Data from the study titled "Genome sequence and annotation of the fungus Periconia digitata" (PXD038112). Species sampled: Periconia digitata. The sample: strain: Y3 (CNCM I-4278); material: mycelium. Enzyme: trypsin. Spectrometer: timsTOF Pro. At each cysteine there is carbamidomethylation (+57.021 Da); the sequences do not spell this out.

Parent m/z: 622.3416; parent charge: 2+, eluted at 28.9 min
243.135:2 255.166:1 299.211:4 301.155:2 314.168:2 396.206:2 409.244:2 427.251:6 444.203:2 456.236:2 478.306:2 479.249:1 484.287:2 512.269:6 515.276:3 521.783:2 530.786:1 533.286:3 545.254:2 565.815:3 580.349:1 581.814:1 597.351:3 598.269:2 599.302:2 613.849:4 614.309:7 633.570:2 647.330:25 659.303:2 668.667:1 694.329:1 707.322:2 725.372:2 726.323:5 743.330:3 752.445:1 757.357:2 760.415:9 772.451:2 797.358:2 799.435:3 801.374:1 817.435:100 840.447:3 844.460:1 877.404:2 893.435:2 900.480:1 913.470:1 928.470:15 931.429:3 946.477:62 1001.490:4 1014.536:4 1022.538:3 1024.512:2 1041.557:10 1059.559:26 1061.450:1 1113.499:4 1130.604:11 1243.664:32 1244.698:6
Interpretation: LALEGINESLGK
Confidence: secure
Next best: none
Modifications: none; Formula: C54H94N14O19; Theoretical neutral mass: 1242.6820 Da; Error: -10.7 ppm; Share of listed intensity explained: 67%; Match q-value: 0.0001; Protein's organism: Periconia digitata; Neutral mass: 1242.669 Da
Peak annotations:
243.135 2 unknown
255.166 1 unknown
299.211 4 unknown
301.155 2 unknown
314.168 2 internal-ALE
396.206 2 unknown
409.244 2 b4-H2O
427.251 6 b4
444.203 2 internal-INES
456.236 2 unknown
478.306 2 unknown
479.249 1 unknown
484.287 2 unknown
512.269 6 unknown
515.276 3 y5-H2O
521.783 2 unknown
530.786 1 unknown
533.286 3 y5
545.254 2 unknown
565.815 3 unknown
580.349 1 unknown
581.814 1 unknown
597.351 3 b6
598.269 2 unknown
599.302 2 unknown
613.849 4 unknown
614.309 7 unknown
633.570 2 unknown
647.330 25 y6
659.303 2 unknown
668.667 1 unknown
694.329 1 unknown
707.322 2 unknown
725.372 2 unknown
726.323 5 unknown
743.330 3 unknown
752.445 1 unknown
757.357 2 unknown
760.415 9 y7
772.451 2 unknown
797.358 2 unknown
799.435 3 unknown
801.374 1 unknown
817.435 100 y8
840.447 3 b8
844.460 1 unknown
877.404 2 unknown
893.435 2 unknown
900.480 1 unknown
913.470 1 unknown
928.470 15 y9-H2O
931.429 3 unknown
946.477 62 y9
1001.490 4 unknown
1014.536 4 unknown
1022.538 3 b10-H2O
1024.512 2 unknown
1041.557 10 y10-H2O
1059.559 26 y10
1061.450 1 unknown
1113.499 4 unknown
1130.604 11 y11
1243.664 32 unknown
1244.698 6 unknown